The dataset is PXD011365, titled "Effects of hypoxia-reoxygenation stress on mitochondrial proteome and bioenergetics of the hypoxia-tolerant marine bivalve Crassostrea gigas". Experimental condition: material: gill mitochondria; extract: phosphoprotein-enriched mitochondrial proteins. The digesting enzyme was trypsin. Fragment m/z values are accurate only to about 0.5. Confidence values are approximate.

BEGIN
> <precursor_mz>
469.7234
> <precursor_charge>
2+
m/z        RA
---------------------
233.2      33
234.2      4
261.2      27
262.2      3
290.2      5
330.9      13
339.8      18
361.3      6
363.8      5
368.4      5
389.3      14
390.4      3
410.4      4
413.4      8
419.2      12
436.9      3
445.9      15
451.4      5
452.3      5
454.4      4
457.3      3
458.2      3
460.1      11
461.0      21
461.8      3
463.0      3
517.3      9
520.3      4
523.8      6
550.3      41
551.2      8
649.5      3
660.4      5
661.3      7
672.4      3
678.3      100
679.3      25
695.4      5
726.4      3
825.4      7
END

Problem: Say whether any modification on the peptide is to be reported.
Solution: No, there is none to report.

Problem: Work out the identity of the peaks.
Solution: 678.3 -> y5 | 550.3 -> y4 | 233.2 -> a2 | 261.2 -> b2 | 679.3 -> y5 isotope | 461.0 -> p-H2O^2+ | 339.8 -> y5^2+ | 389.3 -> b3 | 330.9 -> y5-H2O^2+ | 419.2 -> y3 | 551.2 -> y4 isotope | 413.4 -> y6^2+ | 661.3 -> y5-NH3 | 825.4 -> y6 | 361.3 -> a3 | 290.2 -> y2 | 660.4 -> y5-H2O | 520.3 -> b4 | 390.4 -> b3 isotope | 649.5 -> b5

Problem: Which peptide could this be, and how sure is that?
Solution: {"LFQMEDR": "99%"}

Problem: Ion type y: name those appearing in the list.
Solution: y2, y3, y4, y5 and y6.